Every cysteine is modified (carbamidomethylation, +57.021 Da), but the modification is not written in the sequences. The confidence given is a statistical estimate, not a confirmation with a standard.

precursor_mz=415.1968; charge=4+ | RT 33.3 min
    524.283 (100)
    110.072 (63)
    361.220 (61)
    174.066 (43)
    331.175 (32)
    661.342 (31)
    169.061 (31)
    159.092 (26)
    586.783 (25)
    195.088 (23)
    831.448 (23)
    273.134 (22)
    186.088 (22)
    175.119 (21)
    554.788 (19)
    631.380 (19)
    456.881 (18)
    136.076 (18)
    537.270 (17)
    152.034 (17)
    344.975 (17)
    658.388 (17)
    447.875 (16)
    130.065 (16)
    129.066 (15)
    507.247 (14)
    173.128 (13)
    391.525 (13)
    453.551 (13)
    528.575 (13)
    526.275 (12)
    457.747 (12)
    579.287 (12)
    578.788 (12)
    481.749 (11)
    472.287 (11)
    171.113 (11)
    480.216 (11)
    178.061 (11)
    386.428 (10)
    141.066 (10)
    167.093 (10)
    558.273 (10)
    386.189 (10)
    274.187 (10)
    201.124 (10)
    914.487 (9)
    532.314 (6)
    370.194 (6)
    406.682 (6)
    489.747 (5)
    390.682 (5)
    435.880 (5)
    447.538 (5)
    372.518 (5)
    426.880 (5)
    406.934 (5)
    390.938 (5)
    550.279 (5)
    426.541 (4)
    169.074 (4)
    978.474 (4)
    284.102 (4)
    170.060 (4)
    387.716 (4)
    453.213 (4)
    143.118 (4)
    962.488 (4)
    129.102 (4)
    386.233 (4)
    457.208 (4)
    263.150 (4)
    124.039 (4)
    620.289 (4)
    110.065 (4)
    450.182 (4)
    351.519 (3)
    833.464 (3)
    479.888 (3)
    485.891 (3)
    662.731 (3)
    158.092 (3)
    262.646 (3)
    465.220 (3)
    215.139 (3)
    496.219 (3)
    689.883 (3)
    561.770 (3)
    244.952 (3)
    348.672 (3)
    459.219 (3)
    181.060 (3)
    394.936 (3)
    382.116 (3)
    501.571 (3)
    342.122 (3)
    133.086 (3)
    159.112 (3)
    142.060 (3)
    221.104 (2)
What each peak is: 175.119 (y1), 274.187 (y2), 361.220 (y3), 524.283 (y4), 262.646 (y4++), 661.342 (y5), 331.175 (y5++), 387.716 (y6++), 831.448 (y7), 978.474 (y8), 489.747 (y8++), 558.273 (y9++), 372.518 (y9+++), 586.783 (y10++), 391.525 (y10+++), 453.551 (y11+++), 186.088 (b2), 914.487 (y8-CH4SO), 457.747 (y8-CH4SO++), 526.275 (y9-CH4SO++), 554.788 (y10-CH4SO++), 169.061 (b2-NH3), 158.092 (a2), 143.118 (int. GL-CO), 167.093 (int. GH-CO), 171.113 (int. GL), 195.088 (int. GH), 342.122 (int. GHM[Oxidation]), 110.072 (H immonium), 136.076 (Y immonium), 159.092 (W immonium)
ID: GQNWGHM[Oxidation]GLHYSVR 99%
Mods: oxidation on M7 | Molecular formula: C72H104N24O20S | Theoretical neutral mass: 1656.7579 Da | Precursor mass error: +0.1 ppm | Bonds covered: 12 of 13 | Protein match: XK-related protein 2 (XKRX, Q6PP77) | Protein positions: 343-356 | Species: Homo sapiens | Neutral mass: 1656.758 Da | Order not shown by the fragments: G1-Q2

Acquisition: Sample source (organism): Homo sapiens. The peptides come from proteins digested with trypsin. Acquired with HCD fragmentation.